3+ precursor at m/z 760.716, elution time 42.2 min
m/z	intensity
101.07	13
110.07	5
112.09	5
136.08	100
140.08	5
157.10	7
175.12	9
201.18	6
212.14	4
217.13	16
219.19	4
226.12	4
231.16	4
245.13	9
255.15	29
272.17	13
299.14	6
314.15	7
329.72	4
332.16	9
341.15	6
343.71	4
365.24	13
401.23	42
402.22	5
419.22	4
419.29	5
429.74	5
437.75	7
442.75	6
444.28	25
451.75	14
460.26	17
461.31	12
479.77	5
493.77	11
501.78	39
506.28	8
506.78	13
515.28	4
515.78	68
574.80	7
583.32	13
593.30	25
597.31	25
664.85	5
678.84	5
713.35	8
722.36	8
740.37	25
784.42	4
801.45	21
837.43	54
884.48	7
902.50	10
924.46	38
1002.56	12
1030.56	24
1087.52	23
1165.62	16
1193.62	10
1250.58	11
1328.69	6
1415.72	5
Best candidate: [iTRAQ8plex]-RPQDTQYYSPFSSFPR (99%)
Molecular formula: C97[13C]7H150N27[15N]O30 | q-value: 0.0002
Peak annotations: 175.12 = y1 | 272.17 = y2 | 506.28 = y4 | 593.30 = y5 | 740.37 = y6 | 837.43 = y7 | 924.46 = y8 | 1087.52 = y9 | 1250.58 = y10 | 461.31 = b1 | 231.16 = b1^2 | 343.71 = b3^2 | 801.45 = b4 | 401.23 = b4^2 | 902.50 = b5 | 451.75 = b5^2 | 1030.56 = b6 | 515.78 = b6^2 | 1193.62 = b7 | 597.31 = b7^2 | 678.84 = b8^2 | 722.36 = b9^2 | 255.15 = y2-17 | 402.22 = y3-17 | 245.13 = y4-17^2 | 784.42 = b4-17 | 884.48 = b5-18 | 442.75 = b5-18^2 | 506.78 = b6-18^2 | 713.35 = b9-18^2 | 1002.56 = a6 | 1165.62 = a7 | 226.12 = int(PQ) | 314.15 = int(SPF-18) | 332.16 = int(SPF) | 341.15 = int(PQD) | 101.07 = imm(Q) | 112.09 = imm(R-17) | 136.08 = imm(Y)

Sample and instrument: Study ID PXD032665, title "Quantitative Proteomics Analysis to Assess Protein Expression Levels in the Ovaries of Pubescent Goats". Origin (species): Capra hircus. Sample conditions: strain: Anhui white goat; material: ovary; itraq mix: prepubertal and pubertal ovaries. Proteins were digested with trypsin. Which instrument? Q Exactive HF.